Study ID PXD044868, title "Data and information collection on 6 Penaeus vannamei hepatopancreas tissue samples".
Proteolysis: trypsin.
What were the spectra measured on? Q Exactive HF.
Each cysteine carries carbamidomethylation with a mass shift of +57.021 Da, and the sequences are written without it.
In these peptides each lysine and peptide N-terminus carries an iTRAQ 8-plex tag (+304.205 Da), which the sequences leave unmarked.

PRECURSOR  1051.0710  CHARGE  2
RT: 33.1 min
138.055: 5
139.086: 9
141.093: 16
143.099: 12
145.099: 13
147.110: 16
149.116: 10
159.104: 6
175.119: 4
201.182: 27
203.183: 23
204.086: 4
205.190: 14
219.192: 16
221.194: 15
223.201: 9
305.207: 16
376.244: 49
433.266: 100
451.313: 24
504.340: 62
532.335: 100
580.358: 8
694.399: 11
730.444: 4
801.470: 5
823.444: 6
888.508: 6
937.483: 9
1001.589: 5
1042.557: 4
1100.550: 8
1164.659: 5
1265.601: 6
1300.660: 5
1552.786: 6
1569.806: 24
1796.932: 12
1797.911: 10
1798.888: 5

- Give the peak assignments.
  y1 +K (451.313) | y2 +E (580.358) | y3 +N (694.399) | y4 +E (823.444) | y5 +N (937.483) | y6 +Y (1100.550) | y8 +SL (1300.660) | y11 +PTA (1569.806) | b1 +A (376.244) | b2 +G (433.266) | b3 +V (532.335) | b5 +PT (730.444) | b6 +A (801.470) | b7 +S (888.508) | b8 +L (1001.589) | b9 +Y (1164.659) | y11-NH3 (1552.786) | a3 (504.340) | precursor-NH3(2+) (1042.557)

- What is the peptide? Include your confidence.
  AGVPTASLYNENEK
Certainty: 99%

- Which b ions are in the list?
  b1, b2, b3, b5, b6, b7, b8 and b9.